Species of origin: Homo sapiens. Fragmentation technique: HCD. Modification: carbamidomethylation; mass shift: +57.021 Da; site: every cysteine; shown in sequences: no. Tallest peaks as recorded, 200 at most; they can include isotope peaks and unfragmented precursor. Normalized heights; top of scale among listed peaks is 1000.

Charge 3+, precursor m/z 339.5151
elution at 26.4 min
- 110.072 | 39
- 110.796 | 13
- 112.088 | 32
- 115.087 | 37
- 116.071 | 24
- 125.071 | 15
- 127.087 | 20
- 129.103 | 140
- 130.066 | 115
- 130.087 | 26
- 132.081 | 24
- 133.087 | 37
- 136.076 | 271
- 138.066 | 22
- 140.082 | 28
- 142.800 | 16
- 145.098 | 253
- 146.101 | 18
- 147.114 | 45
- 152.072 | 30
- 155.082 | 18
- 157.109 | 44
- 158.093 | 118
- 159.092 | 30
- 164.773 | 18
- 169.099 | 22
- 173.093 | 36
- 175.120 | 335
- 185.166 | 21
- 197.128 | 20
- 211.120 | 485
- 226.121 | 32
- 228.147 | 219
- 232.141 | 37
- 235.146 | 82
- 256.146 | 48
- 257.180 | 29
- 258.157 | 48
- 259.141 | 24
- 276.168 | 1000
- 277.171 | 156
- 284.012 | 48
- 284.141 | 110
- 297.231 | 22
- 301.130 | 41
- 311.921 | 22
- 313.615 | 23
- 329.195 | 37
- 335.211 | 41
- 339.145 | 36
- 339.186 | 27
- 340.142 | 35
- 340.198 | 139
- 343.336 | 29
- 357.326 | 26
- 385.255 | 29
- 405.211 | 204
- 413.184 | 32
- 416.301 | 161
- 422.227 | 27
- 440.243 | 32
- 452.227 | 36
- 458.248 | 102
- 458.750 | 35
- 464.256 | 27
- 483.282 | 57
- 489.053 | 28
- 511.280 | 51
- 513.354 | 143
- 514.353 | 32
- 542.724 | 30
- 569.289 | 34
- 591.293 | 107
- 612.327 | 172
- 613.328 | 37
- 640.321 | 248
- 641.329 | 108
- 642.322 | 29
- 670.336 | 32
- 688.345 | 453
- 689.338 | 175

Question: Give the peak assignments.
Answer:
175.120  y1 +R
276.168  y2 +T
405.211  y3 +E
591.293  y4 +W
688.345  y5 +P
458.248  y7^2+ +AR
173.093  b2 +TA
329.195  b3 +R
612.327  b5 +PW
157.109  y1-H2O
158.093  y1-NH3
258.157  y2-H2O
259.141  y2-NH3
670.336  y5-H2O
155.082  b2-H2O
145.098  a2
228.147  AR internal
256.146  PW-CO internal
284.141  PW internal
413.184  PWE internal
440.243  RPW internal
511.280  ARPW internal
569.289  RPWE internal
112.088  immonium R-NH3
159.092  immonium W
146.101  a2 iso1
277.171  y2 iso1
458.750  y7^2+ iso1
613.328  b5 iso1

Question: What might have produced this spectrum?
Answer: TARPWETR (secure, 99%)

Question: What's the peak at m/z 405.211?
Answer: m/z 405.211, ion y3, the last 3 residues (ETR), charge 1+.

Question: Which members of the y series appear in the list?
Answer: y1, y2, y3, y4, y5 and y7.

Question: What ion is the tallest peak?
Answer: Ion y2 is the peak at m/z 276.168: the last 2 residues (TR), charge 1+.

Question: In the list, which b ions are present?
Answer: b2, b3 and b5.